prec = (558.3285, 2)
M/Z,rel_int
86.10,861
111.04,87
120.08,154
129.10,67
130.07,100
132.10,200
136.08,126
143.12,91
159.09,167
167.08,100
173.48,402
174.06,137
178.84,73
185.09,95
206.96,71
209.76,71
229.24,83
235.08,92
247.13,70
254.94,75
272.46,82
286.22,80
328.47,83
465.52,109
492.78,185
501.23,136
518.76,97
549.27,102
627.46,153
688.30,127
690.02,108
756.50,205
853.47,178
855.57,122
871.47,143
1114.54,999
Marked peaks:
y1: 132.10
y5: 627.46
y6: 756.50
y7: 855.57
b7: 871.47
b8 2+: 492.78
b7-H2O: 853.47
imm(L/I): 86.10
Sequences that fit:
* EMVELRILL (prob. 0.99)
Mods: none
Chemical formula: C50H90N12O14S
Precursor mass error: +0.4 ppm
Bond coverage: 5 of 8
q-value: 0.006
Taxon: Homo sapiens
Residues the ladder does not order: E1-M2, L5-I7

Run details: The sample originates from Homo sapiens. Conditions of this sample: run type: fraction series; strain: SK-N-MC expressing HLA-A*02:01; material: cells; health: Ewing sarcoma; treatment: untreated; extract: HLA class I peptides (bb7.2 immunoprecipitation); fraction: 4. Peptides analyzed as is, no protease digest. MS instrument: Orbitrap Fusion.